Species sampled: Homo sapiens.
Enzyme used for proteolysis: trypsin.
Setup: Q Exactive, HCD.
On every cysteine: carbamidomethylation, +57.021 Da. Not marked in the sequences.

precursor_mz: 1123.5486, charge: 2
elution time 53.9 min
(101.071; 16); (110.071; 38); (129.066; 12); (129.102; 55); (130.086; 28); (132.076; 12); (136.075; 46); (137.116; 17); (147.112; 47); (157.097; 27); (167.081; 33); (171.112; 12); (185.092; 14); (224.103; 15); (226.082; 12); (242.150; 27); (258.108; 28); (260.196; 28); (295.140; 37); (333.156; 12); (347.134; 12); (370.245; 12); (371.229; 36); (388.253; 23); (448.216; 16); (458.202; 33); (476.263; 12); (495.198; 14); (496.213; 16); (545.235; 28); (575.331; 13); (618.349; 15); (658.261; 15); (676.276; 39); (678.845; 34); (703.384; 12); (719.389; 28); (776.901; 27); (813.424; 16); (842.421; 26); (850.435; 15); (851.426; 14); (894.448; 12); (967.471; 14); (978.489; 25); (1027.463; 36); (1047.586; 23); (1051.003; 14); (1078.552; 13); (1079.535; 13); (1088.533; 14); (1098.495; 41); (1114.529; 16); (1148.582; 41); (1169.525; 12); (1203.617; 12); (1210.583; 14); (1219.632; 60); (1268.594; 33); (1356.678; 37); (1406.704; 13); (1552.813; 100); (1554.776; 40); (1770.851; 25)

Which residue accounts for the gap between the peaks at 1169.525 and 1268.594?
The distance between the peaks is 99.069, which fits the residue mass of valine (V), 99.068.

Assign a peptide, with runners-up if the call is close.
1. AGPSYSMPVHAAVQMTTEQLK [99%]

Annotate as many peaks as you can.
a2 = 101.071, Imm-H = 110.071, b2 = 129.066, y1-H2O = 129.102, y1-NH3 = 130.086, Imm-Y = 136.075, y1 = 147.112, internal-PS-CO = 157.097, internal-PS-H2O = 167.081, internal-AV = 171.112, internal-PS = 185.092, internal-QL = 242.150, internal-EQ = 258.108, y2 = 260.196, b4-H2O = 295.140, y3-H2O = 370.245, y3-NH3 = 371.229, y3 = 388.253, b5-H2O = 458.202, b6-H2O = 545.235, y5 = 618.349, b7-H2O = 676.276, y12²⁺ = 678.845, y6 = 719.389, y14²⁺ = 776.901, y15²⁺ = 842.421, y7 = 850.435, y17²⁺ = 967.471, y8 = 978.489, b10 = 1027.463, y19-NH3²⁺ = 1051.003, y20-NH3²⁺ = 1079.535, b11 = 1098.495, p-H2O²⁺ = 1114.529, y10 = 1148.582, b12 = 1169.525, y11 = 1219.632, b13 = 1268.594, y12 = 1356.678, y14 = 1552.813, y16 = 1770.851